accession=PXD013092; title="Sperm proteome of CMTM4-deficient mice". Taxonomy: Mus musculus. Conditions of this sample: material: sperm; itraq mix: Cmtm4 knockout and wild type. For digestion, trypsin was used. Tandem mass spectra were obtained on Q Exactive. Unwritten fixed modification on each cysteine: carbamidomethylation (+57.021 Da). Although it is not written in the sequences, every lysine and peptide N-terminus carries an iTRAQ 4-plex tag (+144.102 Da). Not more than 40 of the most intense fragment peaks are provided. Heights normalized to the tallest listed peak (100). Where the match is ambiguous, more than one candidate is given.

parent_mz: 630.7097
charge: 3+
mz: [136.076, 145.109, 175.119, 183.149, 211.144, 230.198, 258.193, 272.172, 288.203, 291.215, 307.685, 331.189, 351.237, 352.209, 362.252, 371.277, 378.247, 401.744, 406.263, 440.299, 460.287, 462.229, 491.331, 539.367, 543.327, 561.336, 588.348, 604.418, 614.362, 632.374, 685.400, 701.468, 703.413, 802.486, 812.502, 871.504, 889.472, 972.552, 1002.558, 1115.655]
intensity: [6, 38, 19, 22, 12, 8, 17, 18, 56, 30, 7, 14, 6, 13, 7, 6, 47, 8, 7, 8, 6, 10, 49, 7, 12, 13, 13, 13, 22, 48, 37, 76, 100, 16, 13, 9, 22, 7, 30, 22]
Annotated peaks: 291.215 [y1], 378.247 [y2], 491.331 [y3], 604.418 [y4], 701.468 [y5], 351.237 [y5++], 460.287 [b3], 561.336 [b4], 632.374 [b5], 703.413 [b6], 802.486 [b7], 812.502 [y6-NH3], 406.263 [y6-H2O++], 543.327 [b4-H2O], 614.362 [b5-H2O], 685.400 [b6-H2O], 871.504 [b8-H2O], 972.552 [b9-H2O], 183.149 [internal-PI-CO], 211.144 [internal-PI], 145.109 [whole tag]
Possible peptides: {"TLTTAAVSTAQPILSK": 0.99}
PTMs: only the fixed ones | Elemental formula: C78[13C]6H148N20[15N]2O26 | Monoisotopic mass: 1889.1077 Da | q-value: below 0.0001 | Organism: Mus musculus | Precursor neutral mass: 1889.107 Da | Order not shown by the fragments: T1-T3, S8-Q11